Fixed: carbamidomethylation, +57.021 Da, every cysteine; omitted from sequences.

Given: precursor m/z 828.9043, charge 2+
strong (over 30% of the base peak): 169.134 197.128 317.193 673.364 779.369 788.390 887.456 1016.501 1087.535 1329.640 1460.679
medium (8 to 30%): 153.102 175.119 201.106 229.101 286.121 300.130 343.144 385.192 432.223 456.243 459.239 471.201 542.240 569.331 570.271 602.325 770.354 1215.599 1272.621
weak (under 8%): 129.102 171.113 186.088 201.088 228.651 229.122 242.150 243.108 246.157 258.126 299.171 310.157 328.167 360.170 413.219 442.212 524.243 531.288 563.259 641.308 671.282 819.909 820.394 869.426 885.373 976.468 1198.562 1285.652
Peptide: VPMGGQAEVDAAVDAAR
P(correct): 99%
Chemical formula: C68H113N21O25S | Calculated monoisotopic mass: 1655.7937 Da | Explained intensity: 89% | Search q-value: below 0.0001 | Source protein: Alpha-ketoglutaric semialdehyde dehydrogenase xylA (xylA, A0A0H3C801) | Taxon: Caulobacter vibrioides
Annotation: y1 +R at 175.12 | y2 +A at 246.16 | y3 +A at 317.19 | y4 +D at 432.22 | y5 +V at 531.29 | y6 +A at 602.33 | y7 +A at 673.36 | y8 +D at 788.39 | y9 +V at 887.46 | y10 +E at 1016.50 | y11 +A at 1087.54 | y12 +Q at 1215.60 | y13 +G at 1272.62 | y14 +G at 1329.64 | y15 +M at 1460.68 | y16²⁺ +P at 779.37 | b2 +VP at 197.13 | b3 +M at 328.17 | b4 +G at 385.19 | b5 +G at 442.21 | b6 +Q at 570.27 | b7 +A at 641.31 | b8 +E at 770.35 | b9 +V at 869.43 | y12-NH3 at 1198.56 | b3-H2O at 310.16 | a2 at 169.13 | precursor-NH3²⁺ at 820.39 | int. AV at 171.11 | int. GQ at 186.09 | int. AE at 201.09 | int. PM-CO at 201.11 | int. PM at 229.10 | int. AAV at 242.15 | int. GGQ at 243.11 | int. PMG at 286.12 | int. PMGG at 343.14 | int. PMGGQ at 471.20 | int. PMGGQA at 542.24

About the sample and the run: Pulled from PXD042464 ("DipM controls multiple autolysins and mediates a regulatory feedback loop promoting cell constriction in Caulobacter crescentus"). Biological source: Caulobacter vibrioides. Sample details: strain: NA1000 derivative; material: cells; extract: anti-FLAG co-immunoprecipitation after formaldehyde crosslinking. The proteins underwent trypsin digestion. MS/MS on Q Exactive Plus, fragmentation by HCD.